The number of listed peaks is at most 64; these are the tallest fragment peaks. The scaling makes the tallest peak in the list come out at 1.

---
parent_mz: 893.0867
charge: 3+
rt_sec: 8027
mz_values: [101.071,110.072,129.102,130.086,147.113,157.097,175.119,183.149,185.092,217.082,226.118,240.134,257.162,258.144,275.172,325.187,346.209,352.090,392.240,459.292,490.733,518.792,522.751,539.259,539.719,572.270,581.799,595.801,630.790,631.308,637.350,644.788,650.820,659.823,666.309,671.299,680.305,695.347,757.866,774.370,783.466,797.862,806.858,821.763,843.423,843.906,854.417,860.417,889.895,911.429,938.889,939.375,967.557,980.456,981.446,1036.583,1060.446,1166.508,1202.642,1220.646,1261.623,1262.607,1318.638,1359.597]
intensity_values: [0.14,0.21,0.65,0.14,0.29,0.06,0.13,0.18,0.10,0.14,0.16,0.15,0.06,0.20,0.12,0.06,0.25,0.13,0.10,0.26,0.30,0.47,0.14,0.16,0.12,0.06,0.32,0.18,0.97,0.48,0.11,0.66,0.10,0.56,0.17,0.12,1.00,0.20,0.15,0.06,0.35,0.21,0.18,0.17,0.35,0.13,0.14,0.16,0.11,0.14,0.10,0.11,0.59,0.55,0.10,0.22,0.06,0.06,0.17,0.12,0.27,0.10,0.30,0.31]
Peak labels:
147.113 y1
275.172 y2
346.209 y3
459.292 y4
783.466 y7
392.240 y7 2+
967.557 y9
1318.638 y12
659.823 y12 2+
695.347 y13 2+
217.082 b2
774.370 b7
911.429 b8
539.719 b9 2+
644.788 b11 2+
1359.597 b12
680.305 b12 2+
1060.446 b19 2+
129.102 y1-H2O
130.086 y1-NH3
257.162 y2-H2O
258.144 y2-NH3
1036.583 y10-H3PO4
518.792 y10-H3PO4 2+
650.820 y12-H2O 2+
980.456 b9-H3PO4
490.733 b9-H3PO4 2+
539.259 b10-H3PO4 2+
595.801 b11-H3PO4 2+
1261.623 b12-H3PO4
671.299 b12-H2O 2+
806.858 b15-H3PO4 2+
938.889 b17-H2O 2+
939.375 b17-NH3 2+
860.417 parent-H3PO4 3+
157.097 int. PS-CO
185.092 int. PS
226.118 int. PQ
325.187 int. PQV
352.090 int. PSS[Phospho]
101.071 immonium Q
110.072 immonium H
Candidate: TDSQSVRHS[Phospho]PIAPSS[Phospho]PSPQVLAQK
Confidence in the match: 95%
Also possible: -
PTMs: phosphorylation on S9 and phosphorylation on S15
Calculated monoisotopic mass: 2676.2310 Da
Error: +2.7 ppm
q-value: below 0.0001
Source protein: Inner centromere protein (INCENP, Q9NQS7)
Organism: Homo sapiens
Neutral mass: 2676.238 Da

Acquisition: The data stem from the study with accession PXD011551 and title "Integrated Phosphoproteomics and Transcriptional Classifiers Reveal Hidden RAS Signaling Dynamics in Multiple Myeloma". In terms of species, the sample is from Homo sapiens. Sample details: health: multiple myeloma; strain: MM.1S; extract: phosphopeptide enrichment (Fe3+-IMAC). Protease for the digest: trypsin. Fragment spectra were generated by HCD and measured on Q Exactive Plus.